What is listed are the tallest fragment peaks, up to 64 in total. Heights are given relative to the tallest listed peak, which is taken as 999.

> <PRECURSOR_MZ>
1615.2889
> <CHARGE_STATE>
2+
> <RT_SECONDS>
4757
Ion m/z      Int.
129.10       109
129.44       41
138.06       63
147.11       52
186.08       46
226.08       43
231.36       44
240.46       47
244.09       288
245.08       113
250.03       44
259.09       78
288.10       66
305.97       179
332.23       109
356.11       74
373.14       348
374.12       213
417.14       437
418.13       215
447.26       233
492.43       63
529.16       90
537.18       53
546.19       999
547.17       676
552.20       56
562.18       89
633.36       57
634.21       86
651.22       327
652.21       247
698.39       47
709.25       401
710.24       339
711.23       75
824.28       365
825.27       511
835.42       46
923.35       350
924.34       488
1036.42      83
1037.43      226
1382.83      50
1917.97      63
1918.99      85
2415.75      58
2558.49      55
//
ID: [Acetyl]-MDEEYDVIVLGTGLTEC[Carbamidomethyl]ILSGIM[Oxidation]SVNGKK
Conf.: highly likely
Elemental formula: C138H229N33O49S3
Cleavages seen: 8 of 28
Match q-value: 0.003
Protein's organism: Homo sapiens
Neutral mass: 3228.563 Da
Order not fixed by the main ion series: M1-E3, V9-N26, G27-K28
Fragment ions: y1-H2O (129.10); y1 (147.11); y3 (332.23); internal DEE (374.12); b3 (418.13); b4-H2O (529.16); internal DEEY (537.18); b4 (547.17); b5 (710.24); b6 (825.27); b7 (924.34); b8 (1037.43)

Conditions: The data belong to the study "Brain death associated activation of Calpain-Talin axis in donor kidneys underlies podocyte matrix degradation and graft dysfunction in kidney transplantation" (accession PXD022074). Material from Homo sapiens was analysed. Sample conditions: run type: fraction series; material: kidney cortex biopsy, pooled; fraction: gel slice 13. Enzyme: trypsin. Acquired on Q Exactive HF.